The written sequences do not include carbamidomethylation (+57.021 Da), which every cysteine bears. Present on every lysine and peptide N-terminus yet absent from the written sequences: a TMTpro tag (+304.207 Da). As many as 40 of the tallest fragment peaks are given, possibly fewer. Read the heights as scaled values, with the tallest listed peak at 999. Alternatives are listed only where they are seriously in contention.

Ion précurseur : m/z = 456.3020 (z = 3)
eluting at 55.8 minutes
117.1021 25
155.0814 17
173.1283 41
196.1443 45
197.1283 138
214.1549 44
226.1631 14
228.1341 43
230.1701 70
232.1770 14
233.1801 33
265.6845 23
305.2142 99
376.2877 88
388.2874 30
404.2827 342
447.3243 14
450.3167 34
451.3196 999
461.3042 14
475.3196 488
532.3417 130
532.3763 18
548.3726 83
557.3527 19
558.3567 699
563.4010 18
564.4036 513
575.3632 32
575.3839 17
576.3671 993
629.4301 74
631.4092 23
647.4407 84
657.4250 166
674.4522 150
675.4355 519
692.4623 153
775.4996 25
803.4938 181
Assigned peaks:
226.1631	y1++
228.1341	internal VQ
305.2142	cleaved tag
376.2877	a1
404.2827	b1
447.3243	a2
451.3196	y1
475.3196	b2
548.3726	a3
558.3567	b3-H2O
564.4036	y2
576.3671	b3
647.4407	a4
657.4250	b4-H2O
674.4522	y3-H2O
675.4355	b4
692.4623	y3
775.4996	a5
803.4938	b5
Match: VATVQIK (secure, 99%)
Mods: only the fixed ones; Calculated mass: 1365.8841 Da; Mass error: +0.1 ppm; Cleavages seen: 6 of 6; From protein: Microtubule-associated protein 4 (Map4, Q5M7W5); Residues: 559-565; Residues the ladder does not order: none

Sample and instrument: The sample is from Rattus norvegicus. The sample: material: hippocampus; time: young adult (8 weeks old at start); tmt mix: ethanol gavage and water gavage rats; fraction: 14. Proteins were digested with trypsin. Instrument | Q Exactive HF.